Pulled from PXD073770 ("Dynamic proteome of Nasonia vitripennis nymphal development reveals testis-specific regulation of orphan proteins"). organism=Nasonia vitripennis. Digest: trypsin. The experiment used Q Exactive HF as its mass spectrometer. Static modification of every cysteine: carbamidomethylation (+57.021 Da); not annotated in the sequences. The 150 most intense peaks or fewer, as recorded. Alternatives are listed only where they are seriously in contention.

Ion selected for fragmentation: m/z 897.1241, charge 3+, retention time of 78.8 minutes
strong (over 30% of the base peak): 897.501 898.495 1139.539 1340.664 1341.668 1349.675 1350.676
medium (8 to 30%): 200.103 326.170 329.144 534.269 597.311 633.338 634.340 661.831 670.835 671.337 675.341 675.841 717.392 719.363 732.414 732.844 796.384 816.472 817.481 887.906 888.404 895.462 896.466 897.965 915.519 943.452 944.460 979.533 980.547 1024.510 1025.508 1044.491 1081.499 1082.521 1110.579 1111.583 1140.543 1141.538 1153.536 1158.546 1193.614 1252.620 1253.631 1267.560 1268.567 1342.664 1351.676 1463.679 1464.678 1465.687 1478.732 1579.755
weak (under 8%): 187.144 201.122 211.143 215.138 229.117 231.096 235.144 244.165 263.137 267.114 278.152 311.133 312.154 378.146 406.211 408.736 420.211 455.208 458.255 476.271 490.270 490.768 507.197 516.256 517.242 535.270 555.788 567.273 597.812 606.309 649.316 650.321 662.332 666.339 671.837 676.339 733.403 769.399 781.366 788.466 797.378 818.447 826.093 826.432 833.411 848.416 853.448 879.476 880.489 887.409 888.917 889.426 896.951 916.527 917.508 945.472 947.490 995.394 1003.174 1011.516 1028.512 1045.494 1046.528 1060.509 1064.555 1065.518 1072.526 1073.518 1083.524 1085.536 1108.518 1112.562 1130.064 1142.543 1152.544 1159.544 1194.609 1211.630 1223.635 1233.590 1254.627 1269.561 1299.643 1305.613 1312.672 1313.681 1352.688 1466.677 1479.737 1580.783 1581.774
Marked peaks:
278.152  y2
406.211  y3
534.269  y4
633.338  y5
732.414  y6
895.462  y7
1024.510  y8
1139.539  y9
1252.620  y10
1349.675  y11
675.341  y11^2+
1478.732  y12
1579.755  y13
816.472  b7
408.736  b7^2+
979.533  b8
490.270  b8^2+
1110.579  b9
555.788  b9^2+
1211.630  b10
606.309  b10^2+
1340.664  b11
670.835  b11^2+
719.363  b12^2+
833.411  b14^2+
516.256  y4-H2O
517.242  y4-NH3
666.339  y11-H2O^2+
1193.614  b10-H2O
597.311  b10-H2O^2+
661.831  b11-H2O^2+
1312.672  a11
201.122  int EV-CO
211.143  int PI
229.117  int EV
231.096  int TE
235.144  int VY-CO
263.137  int VY
326.170  int PID
490.768  b8^2+ M+1
535.270  y4 M+1
597.812  b10-H2O^2+ M+1
634.340  y5 M+1
662.332  b11-H2O^2+ M+1
671.337  b11^2+ M+1
671.837  b11^2+ M+2
675.841  y11^2+ M+1
676.339  y11^2+ M+2
817.481  b7 M+1
1025.508  y8 M+1
1111.583  b9 M+1
1140.543  y9 M+1
1141.538  y9 M+2
1142.543  y9 M+3
1194.609  b10-H2O M+1
1253.631  y10 M+1
1254.627  y10 M+2
1313.681  a11 M+1
1341.668  b11 M+1
1342.664  b11 M+2
1350.676  y11 M+1
1351.676  y11 M+2
1352.688  y11 M+3
1479.737  y12 M+1
Top candidate: KRGFEVVYMTEPIDEYVVQQMK
Match probability: 90%
Mods: none
Mass error: +7.9 ppm
Bond coverage: 14 of 21
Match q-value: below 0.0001
Protein: Heat shock protein 83 (A0A7M7GKI1)
Observed mass: 2688.350 Da